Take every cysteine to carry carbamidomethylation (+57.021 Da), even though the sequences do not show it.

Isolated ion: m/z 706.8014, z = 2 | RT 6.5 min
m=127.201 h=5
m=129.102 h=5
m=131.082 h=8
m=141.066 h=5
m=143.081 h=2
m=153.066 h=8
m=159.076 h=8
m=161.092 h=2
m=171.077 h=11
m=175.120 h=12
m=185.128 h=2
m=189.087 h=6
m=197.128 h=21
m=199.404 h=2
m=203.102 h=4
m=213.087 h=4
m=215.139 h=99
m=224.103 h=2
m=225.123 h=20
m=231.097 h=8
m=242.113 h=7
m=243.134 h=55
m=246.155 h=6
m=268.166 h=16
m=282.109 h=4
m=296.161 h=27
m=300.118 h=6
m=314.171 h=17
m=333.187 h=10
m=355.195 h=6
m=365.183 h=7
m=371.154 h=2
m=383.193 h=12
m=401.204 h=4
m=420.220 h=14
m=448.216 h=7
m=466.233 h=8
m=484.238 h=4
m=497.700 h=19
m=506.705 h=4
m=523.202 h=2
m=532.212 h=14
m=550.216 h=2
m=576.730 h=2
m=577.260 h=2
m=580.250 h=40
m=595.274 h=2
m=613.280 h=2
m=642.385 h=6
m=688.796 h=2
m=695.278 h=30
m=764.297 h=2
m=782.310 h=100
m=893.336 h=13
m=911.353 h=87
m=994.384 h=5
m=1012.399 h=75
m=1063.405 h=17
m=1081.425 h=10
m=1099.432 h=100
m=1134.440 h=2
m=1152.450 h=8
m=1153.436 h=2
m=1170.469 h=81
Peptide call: ELASTESDCSSAR
Posterior probability: 0.99
Also possible: -
Modified residues: only the fixed ones | Theoretical neutral mass: 1411.5885 Da | Error: -0.2 ppm | Bond coverage: 11 of 12 | Measured neutral mass: 1411.588 Da
Marked peaks:
131.082 → int(AS-CO)
141.066 → int(AS-H2O)
159.076 → int(AS)
161.092 → int(ST-CO)
171.077 → int(ST-H2O)
175.120 → y1+
185.128 → int(LA)
189.087 → int(ST)
203.102 → int(TE-CO)
213.087 → int(TE-H2O)
215.139 → a2+
225.123 → b2-H2O+
231.097 → int(TE)
243.134 → b2+
246.155 → y2+
296.161 → b3-H2O+
314.171 → b3+
333.187 → y3+
383.193 → b4-H2O+
401.204 → b4+
420.220 → y4+
484.238 → b5-H2O+
497.700 → y9-H2O++
506.705 → y9++
550.216 → y10++
576.730 → y11-H2O++
580.250 → y5+
613.280 → b6-H2O+
695.278 → y6+
764.297 → y7-H2O+
782.310 → y7+
893.336 → y8-H2O+
911.353 → y8+
994.384 → y9-H2O+
1012.399 → y9+
1081.425 → y10-H2O+
1099.432 → y10+
1152.450 → y11-H2O+
1153.436 → y11-NH3+
1170.469 → y11+

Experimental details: The protein sample was treated with trypsin for digestion. The fragmentation method was HCD.